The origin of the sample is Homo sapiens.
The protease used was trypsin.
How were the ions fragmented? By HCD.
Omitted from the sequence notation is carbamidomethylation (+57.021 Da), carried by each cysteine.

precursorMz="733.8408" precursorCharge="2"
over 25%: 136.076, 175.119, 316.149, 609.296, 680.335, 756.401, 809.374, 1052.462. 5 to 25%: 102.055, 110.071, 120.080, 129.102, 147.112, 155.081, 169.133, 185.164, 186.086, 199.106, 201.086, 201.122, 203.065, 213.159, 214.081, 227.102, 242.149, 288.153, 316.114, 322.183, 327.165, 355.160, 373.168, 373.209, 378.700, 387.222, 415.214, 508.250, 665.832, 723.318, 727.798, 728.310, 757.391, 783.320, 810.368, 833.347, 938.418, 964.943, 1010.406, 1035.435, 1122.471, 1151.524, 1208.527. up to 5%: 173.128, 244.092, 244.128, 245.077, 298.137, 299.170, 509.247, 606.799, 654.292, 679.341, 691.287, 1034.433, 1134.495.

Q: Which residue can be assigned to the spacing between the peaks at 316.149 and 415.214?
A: Between the peaks lies a gap of 99.065, matching valine (V), for which the residue mass is 99.068.

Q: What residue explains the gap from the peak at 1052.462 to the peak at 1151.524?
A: Gap of 99.062 observed, consistent with residue mass 99.068 for valine (V).

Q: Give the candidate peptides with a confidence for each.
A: SDLVNEEATGQ[Deamidated]FR, 99%

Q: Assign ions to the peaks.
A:
102.055: imm. E
120.080: imm. F
175.119: y1
185.164: internal-LV-CO
201.086: internal-EA
203.065: b2
213.159: internal-LV
244.092: internal-NE
288.153: a3
298.137: b3-H2O
316.149: b3
322.183: y2
387.222: a4
415.214: b4
508.250: y4
609.296: y5
680.335: y6
809.374: y7
938.418: y8
1035.435: y9-NH3
1052.462: y9
1134.495: y10-NH3
1151.524: y10

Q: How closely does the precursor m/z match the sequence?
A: m/z calculated: 733.8415. Resulting error: -1.0 ppm.

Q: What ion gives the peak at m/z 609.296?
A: Assignment for m/z 609.296: y5, i.e. the last 5 residues (TGQFR), charge 1+.